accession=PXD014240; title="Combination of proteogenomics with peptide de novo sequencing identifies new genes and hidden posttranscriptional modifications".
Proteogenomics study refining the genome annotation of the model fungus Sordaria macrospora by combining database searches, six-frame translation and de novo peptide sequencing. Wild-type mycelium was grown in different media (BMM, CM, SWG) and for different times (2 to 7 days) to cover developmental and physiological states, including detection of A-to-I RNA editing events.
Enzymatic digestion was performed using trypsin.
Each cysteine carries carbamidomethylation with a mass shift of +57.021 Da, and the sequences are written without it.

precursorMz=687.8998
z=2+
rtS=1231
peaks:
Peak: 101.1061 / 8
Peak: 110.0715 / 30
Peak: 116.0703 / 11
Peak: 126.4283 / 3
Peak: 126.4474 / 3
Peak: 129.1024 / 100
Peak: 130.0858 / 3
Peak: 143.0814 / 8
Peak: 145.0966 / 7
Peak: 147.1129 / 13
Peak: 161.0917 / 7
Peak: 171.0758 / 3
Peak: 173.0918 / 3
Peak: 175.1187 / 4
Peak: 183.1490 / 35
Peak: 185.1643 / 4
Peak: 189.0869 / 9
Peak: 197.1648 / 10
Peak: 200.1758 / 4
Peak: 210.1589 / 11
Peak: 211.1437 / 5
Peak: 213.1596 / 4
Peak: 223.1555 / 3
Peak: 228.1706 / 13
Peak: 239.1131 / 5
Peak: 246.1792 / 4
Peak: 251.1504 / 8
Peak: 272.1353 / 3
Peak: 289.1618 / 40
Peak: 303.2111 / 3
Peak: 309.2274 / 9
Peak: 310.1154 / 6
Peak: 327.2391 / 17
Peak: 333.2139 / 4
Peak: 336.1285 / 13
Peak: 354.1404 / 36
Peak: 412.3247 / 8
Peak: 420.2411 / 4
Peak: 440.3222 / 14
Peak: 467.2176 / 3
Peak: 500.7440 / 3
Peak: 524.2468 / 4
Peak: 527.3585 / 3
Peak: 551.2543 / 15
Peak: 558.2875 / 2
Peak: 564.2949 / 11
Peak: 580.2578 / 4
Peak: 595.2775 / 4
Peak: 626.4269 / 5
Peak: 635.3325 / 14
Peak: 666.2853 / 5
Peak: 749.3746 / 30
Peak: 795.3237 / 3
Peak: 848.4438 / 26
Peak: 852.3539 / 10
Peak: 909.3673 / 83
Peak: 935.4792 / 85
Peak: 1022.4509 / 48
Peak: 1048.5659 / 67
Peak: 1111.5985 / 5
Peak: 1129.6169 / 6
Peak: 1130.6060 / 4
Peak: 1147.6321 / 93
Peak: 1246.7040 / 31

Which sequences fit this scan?
1. KVVLSVNAGSSSVK (prob. 99%)

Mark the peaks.
101.1061 (a1), 129.1024 (y1-H2O), 130.0858 (y1-NH3), 147.1129 (y1), 185.1643 (internal-VL-CO), 200.1758 (a2), 210.1589 (b2-H2O), 211.1437 (b2-NH3), 213.1596 (internal-VL), 228.1706 (b2), 246.1792 (y2), 309.2274 (b3-H2O), 327.2391 (b3), 333.2139 (y3), 412.3247 (a4), 420.2411 (y4), 440.3222 (b4), 527.3585 (b5), 564.2949 (y6), 626.4269 (b6), 635.3325 (y7), 749.3746 (y8), 848.4438 (y9), 935.4792 (y10), 1048.5659 (y11), 1111.5985 (b12-H2O), 1129.6169 (b12), 1130.6060 (y12-NH3), 1147.6321 (y12), 1246.7040 (y13)

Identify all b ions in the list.
b2, b3, b4, b5, b6 and b12.

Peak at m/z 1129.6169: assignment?
The peak at m/z 1129.6169 comes from b12, that is, the first 12 residues (KVVLSVNAGSSS), charge 1+.

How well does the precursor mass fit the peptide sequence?
With a calculated m/z of 687.9012, the error comes to -2.0 ppm.

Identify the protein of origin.
Probable acetate kinase (SMACR_04303, A0A8S8ZY34), residues 24 to 37.